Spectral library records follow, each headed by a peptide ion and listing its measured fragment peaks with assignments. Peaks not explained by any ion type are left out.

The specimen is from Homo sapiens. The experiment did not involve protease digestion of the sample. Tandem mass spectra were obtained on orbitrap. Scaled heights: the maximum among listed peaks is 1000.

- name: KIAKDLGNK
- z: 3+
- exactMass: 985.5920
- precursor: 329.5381
# mass/charge,height,assignment
129.103,1000,y1-18
130.087,149,y1-17
147.113,154,y1
216.135,34,y4^2
225.161,44,b2-17
244.130,54,y2-17
261.158,82,y2
301.152,32,y3-17
315.168,40,internal-AKD
318.178,168,y3
337.697,36,y6^2
428.251,95,internal-IAKD
431.263,116,y4
529.266,29,y5-17
539.321,59,b5-17
546.291,170,y5
657.359,172,y6-17
674.385,89,y6
745.423,139,y7
858.508,56,y8
END
Reliability: 0.99

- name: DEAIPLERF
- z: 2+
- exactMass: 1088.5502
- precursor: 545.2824
# mass/charge,height,assignment
120.081,482,F immonium
166.087,147,y1
183.150,84,internal-IP-28
211.145,58,internal-IP
217.083,260,a2
245.078,770,b2
305.163,29,y2-17
316.115,319,b3
322.189,41,y2
331.189,50,y5^2
340.188,33,internal-PLE
496.290,36,internal-PLER
564.320,54,y4
644.343,110,y5-17
661.369,1000,y5
774.452,83,y6
845.490,140,y7
END
Reliability: 0.99

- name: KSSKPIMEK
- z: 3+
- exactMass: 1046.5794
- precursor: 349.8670
# mass/charge,height,assignment
129.103,1000,y1-18
130.087,170,y1-17
147.113,180,y1
183.150,162,internal-PI-28
198.124,51,b2-18
199.109,33,b2-17
211.145,151,internal-PI
216.135,140,b2
233.096,41,internal-ME-28
258.145,132,y2-18
261.092,53,internal-ME
276.156,112,y2
285.157,29,b3-18
303.167,45,b3
342.186,65,internal-PIM
344.192,19,prec-17^3
407.197,271,y3
431.262,32,b4
471.229,77,internal-PIME
511.289,26,b5-17
520.281,105,y4
599.324,43,y5-18
617.335,492,y5
745.427,43,y6
919.494,65,y8
END
Reliability: 0.99